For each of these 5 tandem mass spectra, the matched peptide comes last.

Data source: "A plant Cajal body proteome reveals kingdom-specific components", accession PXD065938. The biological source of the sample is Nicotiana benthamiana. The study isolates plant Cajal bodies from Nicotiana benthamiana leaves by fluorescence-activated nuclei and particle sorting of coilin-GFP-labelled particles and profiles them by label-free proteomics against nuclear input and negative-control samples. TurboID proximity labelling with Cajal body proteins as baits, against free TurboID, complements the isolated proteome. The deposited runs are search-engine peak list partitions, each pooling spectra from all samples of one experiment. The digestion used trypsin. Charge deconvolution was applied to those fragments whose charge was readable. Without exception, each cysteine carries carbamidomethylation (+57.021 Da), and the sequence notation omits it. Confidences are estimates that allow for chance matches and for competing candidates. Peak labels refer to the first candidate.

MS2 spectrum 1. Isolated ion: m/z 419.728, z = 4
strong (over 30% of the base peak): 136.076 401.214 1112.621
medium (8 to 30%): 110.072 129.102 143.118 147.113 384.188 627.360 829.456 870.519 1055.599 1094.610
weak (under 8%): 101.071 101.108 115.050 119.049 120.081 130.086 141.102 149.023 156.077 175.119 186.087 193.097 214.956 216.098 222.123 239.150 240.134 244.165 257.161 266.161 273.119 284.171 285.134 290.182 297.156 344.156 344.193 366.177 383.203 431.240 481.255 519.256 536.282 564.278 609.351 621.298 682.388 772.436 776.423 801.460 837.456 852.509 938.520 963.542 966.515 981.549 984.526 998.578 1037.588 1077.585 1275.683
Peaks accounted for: 136.076 is imm Y; 1112.621 is y10; 401.214 is b4; 110.072 is imm H; 129.102 is y1-H2O; 1055.599 is y9; 147.113 is y1; 1094.610 is y10-H2O; 384.188 is b4-NH3; 870.519 is y7; 130.086 is y1-NH3; 284.171 is y2; 536.282 is a5; 564.278 is b5; 981.549 is y8-NH3; 266.161 is y2-H2O; 998.578 is y8; 115.050 is int. GG; 101.071 is imm Q; 431.240 is y3; 285.134 is int. FH; 383.203 is b4-H2O; 273.119 is int. QSG; 120.081 is b2-H2O++; 257.161 is b2; 852.509 is y7-H2O; 240.134 is b2-NH3; 621.298 is b6; 216.098 is int. QS; 1037.588 is y9-H2O; 101.108 is a1; 344.193 is b3; 239.150 is b2-H2O; 344.156 is int. GGQT; 1275.683 is y11; 186.087 is int. GQ
Suggested sequence: KQSGYGGQTKPIFHK
Estimated probability: 0.99
Alternative assignments: n/a
Explained intensity: 74%
Precursor neutral mass: 1674.883 Da
Residues whose order the peaks leave open: K1-Q2, T9-I12

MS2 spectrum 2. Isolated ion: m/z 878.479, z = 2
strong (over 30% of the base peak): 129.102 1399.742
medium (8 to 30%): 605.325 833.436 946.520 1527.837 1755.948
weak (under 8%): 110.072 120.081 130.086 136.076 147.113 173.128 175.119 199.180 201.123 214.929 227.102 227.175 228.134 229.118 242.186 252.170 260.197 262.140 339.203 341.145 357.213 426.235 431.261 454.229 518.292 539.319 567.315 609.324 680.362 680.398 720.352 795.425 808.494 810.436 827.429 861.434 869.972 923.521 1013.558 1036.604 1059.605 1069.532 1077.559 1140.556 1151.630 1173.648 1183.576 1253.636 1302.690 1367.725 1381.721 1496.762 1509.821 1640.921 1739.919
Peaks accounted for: 129.102 is y1-H2O; 1399.742 is y13; 1755.948 is precursor; 1527.837 is y14; 946.520 is y9; 833.436 is y8; 605.325 is y6; 720.352 is y7; 201.123 is a2; 1381.721 is y13-H2O; 1173.648 is y11; 1059.605 is y10; 147.113 is y1; 1640.921 is y15; 454.229 is int. PENL; 339.203 is b3-H2O; 567.315 is b10-H2O++; 1302.690 is y12; 130.086 is y1-NH3; 518.292 is y5; 357.213 is b3; 242.186 is y2-H2O; 227.102 is int. PE; 229.118 is b2; 810.436 is b7; 431.261 is y4; 260.197 is y2; 341.145 is int. PEN; 1509.821 is y14-H2O; 869.972 is precursor-NH3++; 1151.630 is b10; 680.398 is int. PENLLL; 923.521 is b8; 199.180 is int. LL-CO; 227.175 is int. LL; 1496.762 is b14; 228.134 is int. NL; 1036.604 is b9
Suggested sequence: DLKPENLLLDSSGNLK
Estimated probability: 0.99
Alternative assignments: n/a
Explained intensity: 86%
Precursor neutral mass: 1754.943 Da
Residues whose order the peaks leave open: G13-N14

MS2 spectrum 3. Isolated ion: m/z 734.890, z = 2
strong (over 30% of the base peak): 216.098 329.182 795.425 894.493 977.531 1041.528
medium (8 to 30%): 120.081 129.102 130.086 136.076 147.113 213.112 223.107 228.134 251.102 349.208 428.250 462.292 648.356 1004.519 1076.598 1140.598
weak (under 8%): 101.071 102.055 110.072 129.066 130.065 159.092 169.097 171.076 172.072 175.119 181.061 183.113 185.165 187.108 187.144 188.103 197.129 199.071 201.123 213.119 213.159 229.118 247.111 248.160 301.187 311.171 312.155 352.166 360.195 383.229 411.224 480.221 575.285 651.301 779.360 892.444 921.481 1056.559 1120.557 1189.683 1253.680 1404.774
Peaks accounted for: 216.098 is b2; 329.182 is b3; 1041.528 is y9; 795.425 is y7; 977.531 is y9-CH4SO; 894.493 is y8; 1140.598 is y10; 648.356 is y6; 1076.598 is y10-CH4SO; 147.113 is y1; 349.208 is y3; 120.081 is imm F; 129.102 is y1-H2O; 228.134 is int. NL; 428.250 is b4; 462.292 is y4; 130.086 is y1-NH3; 185.165 is int. LV-CO; 247.111 is int. VM(ox); 213.159 is int. LV; 1253.680 is y11; 248.160 is y2; 575.285 is b5; 411.224 is b4-NH3; 102.055 is imm E; 1189.683 is y11-CH4SO; 311.171 is b3-H2O; 312.155 is b3-NH3; 188.103 is a2; 199.071 is b2-NH3; 301.187 is a3; 360.195 is int. LVM(ox)
Suggested sequence: TNLVM(ox)VFGEITTK
Estimated probability: 0.99
Alternative assignments: n/a
Explained intensity: 74%
Precursor neutral mass: 1467.765 Da
Residues whose order the peaks leave open: T1-N2, G8-E9

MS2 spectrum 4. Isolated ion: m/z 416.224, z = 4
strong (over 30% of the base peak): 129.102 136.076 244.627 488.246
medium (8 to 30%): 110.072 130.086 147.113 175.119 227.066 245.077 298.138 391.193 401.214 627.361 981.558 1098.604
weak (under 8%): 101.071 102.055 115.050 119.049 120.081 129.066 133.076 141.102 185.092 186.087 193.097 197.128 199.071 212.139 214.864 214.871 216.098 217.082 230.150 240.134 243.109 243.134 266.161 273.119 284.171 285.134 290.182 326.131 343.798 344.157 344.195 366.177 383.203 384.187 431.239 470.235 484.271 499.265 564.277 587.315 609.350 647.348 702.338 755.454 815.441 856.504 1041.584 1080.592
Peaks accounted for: 136.076 is imm Y; 129.102 is y1-H2O; 401.214 is b4; 627.361 is y5; 1098.604 is y10; 110.072 is imm H; 147.113 is y1; 130.086 is y1-NH3; 101.071 is imm Q; 284.171 is y2; 1080.592 is y10-H2O; 431.239 is y3; 384.187 is b4-NH3; 243.109 is int. GGQ; 383.203 is b4-H2O; 564.277 is b5; 266.161 is y2-H2O; 856.504 is y7; 273.119 is int. QSG; 120.081 is b2-H2O++; 344.157 is int. GGQT; 755.454 is y6; 344.195 is b3; 484.271 is y8-NH3++; 240.134 is b2-NH3; 1041.584 is y9
Suggested sequence: KQSGYGGQTKPVFHK
Estimated probability: 0.99
Alternative assignments: n/a
Explained intensity: 48%
Precursor neutral mass: 1660.867 Da
Residues whose order the peaks leave open: K1-S3, G7-Q8, P11-V12

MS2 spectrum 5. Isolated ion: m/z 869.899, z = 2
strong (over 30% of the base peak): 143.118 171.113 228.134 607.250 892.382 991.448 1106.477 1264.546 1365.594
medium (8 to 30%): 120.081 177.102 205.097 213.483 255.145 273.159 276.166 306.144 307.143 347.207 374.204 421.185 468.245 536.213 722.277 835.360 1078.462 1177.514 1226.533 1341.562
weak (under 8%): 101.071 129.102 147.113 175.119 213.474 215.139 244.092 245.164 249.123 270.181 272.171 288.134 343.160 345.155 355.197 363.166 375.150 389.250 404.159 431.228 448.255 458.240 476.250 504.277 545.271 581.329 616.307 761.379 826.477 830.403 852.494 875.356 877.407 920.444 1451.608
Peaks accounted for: 892.382 is y8; 1106.477 is y10; 991.448 is y9; 607.250 is y5; 143.118 is a2; 171.113 is b2; 120.081 is imm F; 722.277 is y6; 421.185 is y3; 177.102 is int. GF-CO; 536.213 is y4; 307.143 is y2; 835.360 is y7; 205.097 is int. GF; 270.181 is int. VGL; 147.113 is y1; 129.102 is y1-H2O; 875.356 is y8-NH3; 404.159 is y3-NH3; 504.277 is b5
Suggested sequence: IGFVSEDVGLDADNCK
Estimated probability: 0.90
Alternative assignments: IGVFSEDVGLDADNCK, probability 0.05
The peaks leave doubt about the order of one residue pair.
Explained intensity: 49%
Precursor neutral mass: 1737.783 Da
Residues whose order the peaks leave open: I1-G2, F3-S5